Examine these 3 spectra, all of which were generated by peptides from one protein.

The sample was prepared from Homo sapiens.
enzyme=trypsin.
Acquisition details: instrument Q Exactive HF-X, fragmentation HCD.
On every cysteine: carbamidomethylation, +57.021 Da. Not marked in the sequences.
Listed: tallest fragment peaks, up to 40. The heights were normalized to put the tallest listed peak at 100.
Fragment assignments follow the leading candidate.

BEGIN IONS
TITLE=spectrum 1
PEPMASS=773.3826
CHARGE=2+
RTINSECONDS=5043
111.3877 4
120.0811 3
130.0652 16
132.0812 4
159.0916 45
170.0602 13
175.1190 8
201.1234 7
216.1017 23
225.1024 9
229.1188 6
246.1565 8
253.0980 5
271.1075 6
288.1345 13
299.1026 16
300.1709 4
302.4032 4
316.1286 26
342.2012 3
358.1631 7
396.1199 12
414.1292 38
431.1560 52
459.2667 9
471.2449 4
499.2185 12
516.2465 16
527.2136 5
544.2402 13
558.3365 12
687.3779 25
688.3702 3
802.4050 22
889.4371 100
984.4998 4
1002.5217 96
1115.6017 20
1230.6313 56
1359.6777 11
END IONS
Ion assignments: y_1 (175.1190); y_2 (246.1565); y_4 (459.2667); y_5 (558.3365); y_6 (687.3779); y_7 (802.4050); y_8 (889.4371); y_9 (1002.5217); y_10 (1115.6017); y_11 (1230.6313); y_12 (1359.6777); b_2 (316.1286); b_3 (431.1560); b_4 (544.2402); a_2 (288.1345); a_4 (516.2465); LS internal (201.1234); DI internal (229.1188); DIL internal (342.2012); EDI internal (358.1631); EDIL internal (471.2449); immonium W (159.0916)
Match: WEDILSDEVNVAR
Certainty: confident
Other possibilities: n/a

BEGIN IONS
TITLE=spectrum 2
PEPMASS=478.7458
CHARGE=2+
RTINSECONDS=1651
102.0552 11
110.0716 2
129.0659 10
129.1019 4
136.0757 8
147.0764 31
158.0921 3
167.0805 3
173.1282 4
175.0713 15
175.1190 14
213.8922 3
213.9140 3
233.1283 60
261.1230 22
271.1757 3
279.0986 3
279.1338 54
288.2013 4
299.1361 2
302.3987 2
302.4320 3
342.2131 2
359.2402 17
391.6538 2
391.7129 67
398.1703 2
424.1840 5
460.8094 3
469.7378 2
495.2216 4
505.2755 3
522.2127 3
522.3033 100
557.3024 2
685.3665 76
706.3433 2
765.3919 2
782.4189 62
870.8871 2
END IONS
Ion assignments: y_1 (175.1190); y_2 (288.2013); y_3 (359.2402); y_4 (522.3033); y_5 (685.3665); y_6 (782.4189); y_6++ (391.7129); b_2 (175.0713); y_1-NH3 (158.0921); y_2-NH3 (271.1757); y_3-NH3 (342.2131); y_4-NH3 (505.2755); y_6-NH3 (765.3919); a_2 (147.0764); parent-H2O++ (469.7378); PY-CO internal (233.1283); PY internal (261.1230); YYA internal (398.1703); PYY internal (424.1840); PYYA internal (495.2216); immonium Y (136.0757)
Match: SSPYYALR
Certainty: confident
Other possibilities: n/a

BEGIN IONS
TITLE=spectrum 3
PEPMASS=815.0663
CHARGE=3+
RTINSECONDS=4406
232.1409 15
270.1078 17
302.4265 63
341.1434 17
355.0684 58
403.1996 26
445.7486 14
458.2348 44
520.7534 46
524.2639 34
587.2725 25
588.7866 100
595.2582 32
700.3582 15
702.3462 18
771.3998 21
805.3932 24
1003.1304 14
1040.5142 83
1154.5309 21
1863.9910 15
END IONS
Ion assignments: y_2 (232.1409); y_4 (458.2348); y_5 (587.2725); y_6 (700.3582); y_7 (771.3998); y_10 (1040.5142); y_10++ (520.7534); y_11 (1154.5309); b_5 (595.2582); b_7 (805.3932); b_7++ (403.1996); b_9++ (524.2639); b_10++ (588.7866); b_12++ (702.3462); GDP internal (270.1078); PGDA internal (341.1434)
Match: REHGDPLIEELNPGDALEPEGR
Certainty: confident
Other possibilities: n/a

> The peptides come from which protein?
Cartilage acidic protein 1 (CRTAC1, Q9NQ79).

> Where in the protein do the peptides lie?
SSPYYALR (101-108), WEDILSDEVNVAR (157-169), REHGDPLIEELNPGDALEPEGR (382-403).

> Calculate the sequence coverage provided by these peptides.
43 of 661 residues; coverage 7%.